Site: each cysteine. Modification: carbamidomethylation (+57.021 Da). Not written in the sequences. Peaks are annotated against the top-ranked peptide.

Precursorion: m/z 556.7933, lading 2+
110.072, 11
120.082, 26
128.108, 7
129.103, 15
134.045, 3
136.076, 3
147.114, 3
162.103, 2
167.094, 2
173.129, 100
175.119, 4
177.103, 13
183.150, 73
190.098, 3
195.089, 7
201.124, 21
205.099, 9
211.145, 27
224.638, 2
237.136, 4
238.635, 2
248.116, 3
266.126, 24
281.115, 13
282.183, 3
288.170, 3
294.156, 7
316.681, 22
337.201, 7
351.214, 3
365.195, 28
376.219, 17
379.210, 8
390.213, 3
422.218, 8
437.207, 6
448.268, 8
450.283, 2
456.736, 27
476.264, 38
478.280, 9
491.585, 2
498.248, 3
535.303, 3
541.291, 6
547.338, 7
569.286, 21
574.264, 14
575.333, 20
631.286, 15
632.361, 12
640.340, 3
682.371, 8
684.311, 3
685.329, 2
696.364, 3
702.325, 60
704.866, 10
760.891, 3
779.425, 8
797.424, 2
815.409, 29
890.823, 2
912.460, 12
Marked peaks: 110.072 -> imm H | 120.082 -> imm F | 134.045 -> y1 | 167.094 -> internal-GH-CO | 173.129 -> a2 | 177.103 -> internal-GF-CO | 183.150 -> internal-PL-CO | 195.089 -> internal-GH | 201.124 -> b2 | 205.099 -> internal-GF | 211.145 -> internal-PL | 237.136 -> internal-HV | 266.126 -> internal-AGH | 281.115 -> y2 | 282.183 -> internal-PLA | 294.156 -> internal-GHV | 365.195 -> internal-AGHV | 379.210 -> internal-LAGH | 437.207 -> y4 | 456.736 -> y9²⁺ | 476.264 -> internal-PLAGH | 574.264 -> y5 | 575.333 -> internal-PLAGHV | 631.286 -> y6 | 684.311 -> y7-H2O | 702.325 -> y7 | 815.409 -> y8 | 912.460 -> y9
Leading candidate: TVPLAGHVGFD
Match confidence: 0.99
Modified residues: none | Calculated monoisotopic mass: 1111.5662 Da | Error: +5.2 ppm | Intensity explained: 73% | Cleavages seen: 8 of 10 | Protein match: Septin-6 (SEPTIN6, Q14141) | Position in protein: 16-26 | Species: Homo sapiens | Precursor neutral mass: 1111.572 Da | Order not shown by the fragments: T1-V2, V8-G9

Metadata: Source organism: Homo sapiens. The fragmentation method was HCD.